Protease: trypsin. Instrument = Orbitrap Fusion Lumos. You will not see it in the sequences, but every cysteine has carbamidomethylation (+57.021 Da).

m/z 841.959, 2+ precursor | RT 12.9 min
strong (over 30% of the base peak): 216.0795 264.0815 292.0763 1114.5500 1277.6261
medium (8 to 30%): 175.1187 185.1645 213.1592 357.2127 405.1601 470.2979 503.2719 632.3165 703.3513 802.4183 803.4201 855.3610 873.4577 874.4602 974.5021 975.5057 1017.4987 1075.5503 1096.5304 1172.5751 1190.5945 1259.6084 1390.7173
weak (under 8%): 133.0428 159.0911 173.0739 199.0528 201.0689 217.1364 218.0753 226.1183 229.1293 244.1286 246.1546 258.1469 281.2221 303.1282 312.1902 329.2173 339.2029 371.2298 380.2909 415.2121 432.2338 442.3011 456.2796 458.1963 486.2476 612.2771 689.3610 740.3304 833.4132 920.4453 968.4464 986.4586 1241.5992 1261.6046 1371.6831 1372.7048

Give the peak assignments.
689.3610 -> y5+ | 833.4132 -> y7+ | 920.4453 -> y8+ | 1017.4987 -> y9+ | 1114.5500 -> y10+ | 1371.6831 -> y13+ | 213.1592 -> b2+ | 456.2796 -> b5+ | 357.2127 -> y3-H2O+ | 1096.5304 -> y10-H2O+ | 185.1645 -> a2+ | 226.1183 -> internal VSG-H2O | 244.1286 -> internal VSG | 612.2771 -> internal PPSGSW | 159.0911 -> W immonium

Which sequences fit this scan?
1) VLVSGLPPSGSWQDLK (high, 99%)